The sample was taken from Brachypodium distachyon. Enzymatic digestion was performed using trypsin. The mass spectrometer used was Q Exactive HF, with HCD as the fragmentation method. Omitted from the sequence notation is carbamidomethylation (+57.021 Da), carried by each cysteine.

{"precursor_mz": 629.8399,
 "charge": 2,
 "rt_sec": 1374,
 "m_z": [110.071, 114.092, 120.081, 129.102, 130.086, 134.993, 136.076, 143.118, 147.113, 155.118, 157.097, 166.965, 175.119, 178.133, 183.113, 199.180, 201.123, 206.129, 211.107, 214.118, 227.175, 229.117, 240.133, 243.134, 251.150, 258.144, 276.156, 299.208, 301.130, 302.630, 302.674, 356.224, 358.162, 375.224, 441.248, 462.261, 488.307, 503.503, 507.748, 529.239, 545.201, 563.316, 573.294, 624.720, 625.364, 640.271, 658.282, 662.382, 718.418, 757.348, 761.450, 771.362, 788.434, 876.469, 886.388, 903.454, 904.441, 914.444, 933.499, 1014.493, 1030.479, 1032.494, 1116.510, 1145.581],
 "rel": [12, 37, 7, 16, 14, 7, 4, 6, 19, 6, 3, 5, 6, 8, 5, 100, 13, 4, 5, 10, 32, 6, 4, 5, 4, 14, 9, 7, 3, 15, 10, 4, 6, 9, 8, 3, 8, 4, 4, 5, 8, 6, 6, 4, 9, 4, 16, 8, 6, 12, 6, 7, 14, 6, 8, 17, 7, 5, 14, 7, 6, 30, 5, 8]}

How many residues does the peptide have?
10 residues in total.

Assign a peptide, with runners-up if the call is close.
{"LLEDYHLVEK": 0.99}

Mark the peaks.
110.071 (imm. H), 129.102 (y1-H2O), 130.086 (y1-NH3), 136.076 (imm. Y), 147.113 (y1), 199.180 (a2), 201.123 (VE-CO internal), 211.107 (VE-H2O internal), 227.175 (b2), 229.117 (VE internal), 243.134 (LE internal), 251.150 (HL internal), 258.144 (y2-H2O), 276.156 (y2), 301.130 (YH internal), 356.224 (b3), 358.162 (LED internal), 375.224 (y3), 488.307 (y4), 507.748 (y8-H2O²⁺), 529.239 (DYHL internal), 545.201 (EDYH internal), 573.294 (y9²⁺), 625.364 (y5), 771.362 (b6), 788.434 (y6), 903.454 (y7), 1014.493 (y8-H2O), 1032.494 (y8), 1145.581 (y9)